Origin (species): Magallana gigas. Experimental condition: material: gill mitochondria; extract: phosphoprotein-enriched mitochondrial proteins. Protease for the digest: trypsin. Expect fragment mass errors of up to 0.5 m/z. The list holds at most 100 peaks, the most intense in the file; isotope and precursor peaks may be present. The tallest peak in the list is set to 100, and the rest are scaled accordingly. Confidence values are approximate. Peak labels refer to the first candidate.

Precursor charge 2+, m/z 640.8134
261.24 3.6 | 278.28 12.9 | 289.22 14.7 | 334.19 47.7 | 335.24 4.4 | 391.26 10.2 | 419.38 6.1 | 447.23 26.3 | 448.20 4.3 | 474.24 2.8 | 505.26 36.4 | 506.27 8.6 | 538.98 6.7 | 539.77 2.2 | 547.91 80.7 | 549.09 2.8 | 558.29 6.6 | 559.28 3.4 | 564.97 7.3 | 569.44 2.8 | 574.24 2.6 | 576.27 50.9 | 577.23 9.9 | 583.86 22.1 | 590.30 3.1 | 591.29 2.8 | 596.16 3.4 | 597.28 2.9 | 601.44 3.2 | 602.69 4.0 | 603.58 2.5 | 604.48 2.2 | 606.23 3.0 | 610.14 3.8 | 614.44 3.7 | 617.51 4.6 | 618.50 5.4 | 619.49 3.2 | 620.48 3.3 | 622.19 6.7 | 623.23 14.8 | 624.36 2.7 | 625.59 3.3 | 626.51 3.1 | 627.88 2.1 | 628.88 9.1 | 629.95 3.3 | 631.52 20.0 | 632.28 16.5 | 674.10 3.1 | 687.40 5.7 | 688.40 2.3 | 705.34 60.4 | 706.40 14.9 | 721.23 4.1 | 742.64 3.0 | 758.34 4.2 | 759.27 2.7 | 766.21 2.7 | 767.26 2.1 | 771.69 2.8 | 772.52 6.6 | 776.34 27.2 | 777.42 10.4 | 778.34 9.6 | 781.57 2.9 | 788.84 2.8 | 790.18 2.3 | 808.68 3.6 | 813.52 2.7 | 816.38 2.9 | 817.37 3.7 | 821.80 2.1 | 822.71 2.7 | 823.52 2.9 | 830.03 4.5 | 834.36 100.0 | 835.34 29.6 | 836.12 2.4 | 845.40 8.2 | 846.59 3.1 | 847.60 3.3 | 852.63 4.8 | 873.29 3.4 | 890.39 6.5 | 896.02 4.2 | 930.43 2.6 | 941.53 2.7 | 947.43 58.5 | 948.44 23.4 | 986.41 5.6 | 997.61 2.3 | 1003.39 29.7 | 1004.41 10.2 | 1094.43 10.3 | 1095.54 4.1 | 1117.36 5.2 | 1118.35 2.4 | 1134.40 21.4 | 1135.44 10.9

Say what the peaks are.
278.28	y2+
391.26	y3+
505.26	y4+
576.27	y5+
705.34	y6+
834.36	y7+
947.43	y8+
1094.43	y9+
547.91	y9++
334.19	b3+
447.23	b4+
776.34	b7+
890.39	b8+
1003.39	b9+
1134.40	b10+
816.38	y7-H2O+
817.37	y7-NH3+
930.43	y8-NH3+
758.34	b7-H2O+
986.41	b9-NH3+
448.20	b4+ isotope
506.27	y4+ isotope
577.23	y5+ isotope
706.40	y6+ isotope
759.27	b7-H2O+ isotope
777.42	b7+ isotope
835.34	y7+ isotope
948.44	y8+ isotope
1004.41	b9+ isotope
1095.54	y9+ isotope
1135.44	b10+ isotope

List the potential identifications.
DAFLEEANIMK - secure, 99%